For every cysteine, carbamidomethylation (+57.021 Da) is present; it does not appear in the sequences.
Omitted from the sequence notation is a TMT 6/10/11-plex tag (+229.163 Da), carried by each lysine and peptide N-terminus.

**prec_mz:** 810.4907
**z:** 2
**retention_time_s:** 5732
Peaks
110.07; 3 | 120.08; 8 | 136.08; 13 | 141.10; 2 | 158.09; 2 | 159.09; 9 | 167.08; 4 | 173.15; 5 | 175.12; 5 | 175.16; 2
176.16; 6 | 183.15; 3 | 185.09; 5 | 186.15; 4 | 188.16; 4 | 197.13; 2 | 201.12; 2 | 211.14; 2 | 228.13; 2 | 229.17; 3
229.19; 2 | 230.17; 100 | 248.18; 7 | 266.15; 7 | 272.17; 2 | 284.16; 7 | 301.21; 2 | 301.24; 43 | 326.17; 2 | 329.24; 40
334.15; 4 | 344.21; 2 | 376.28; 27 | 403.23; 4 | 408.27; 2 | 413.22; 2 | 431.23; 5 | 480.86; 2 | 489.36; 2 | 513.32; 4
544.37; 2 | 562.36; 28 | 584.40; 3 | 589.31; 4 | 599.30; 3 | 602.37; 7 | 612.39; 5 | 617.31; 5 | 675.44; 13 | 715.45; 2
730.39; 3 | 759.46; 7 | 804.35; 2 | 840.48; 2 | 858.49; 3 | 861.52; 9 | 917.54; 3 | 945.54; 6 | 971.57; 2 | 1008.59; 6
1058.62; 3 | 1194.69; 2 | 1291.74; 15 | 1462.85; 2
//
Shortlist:
1) VPSVFWIWK (0.99)
Formula: C77[13C]8H124N14[15N]2O15; Precursor mass error: +1.7 ppm; Matched intensity: 76%; Backbone bonds with an ion: 8 of 8; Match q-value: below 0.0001; Neutral mass: 1618.967 Da; Order not fixed by the main ion series: none
Peak labels: 376.28: y(1), 562.36: y(2), 675.44: y(3), 861.52: y(4), 1008.59: y(5), 1194.69: y(7), 1291.74: y(8), 329.24: b(1), 513.32: b(3), 612.39: b(4), 759.46: b(5), 945.54: b(6), 1058.62: b(7), 301.24: a(1), 584.40: a(4), 917.54: a(6), 167.08: PS-H2O internal, 185.09: PS internal, 266.15: PSV-H2O internal, 284.16: PSV internal, 334.15: FW internal, 431.23: PSVF internal, 617.31: PSVFW internal, 730.39: PSVFWI internal, 120.08: imm(F), 159.09: imm(W), 230.17: whole tag

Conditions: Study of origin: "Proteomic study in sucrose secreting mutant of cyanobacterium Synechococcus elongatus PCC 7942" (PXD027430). The analysed material came from Synechococcus elongatus PCC 7942 = FACHB-805. The sample: strain: PCC 7942. The sample was digested using trypsin. Analysis was carried out on Q Exactive HF.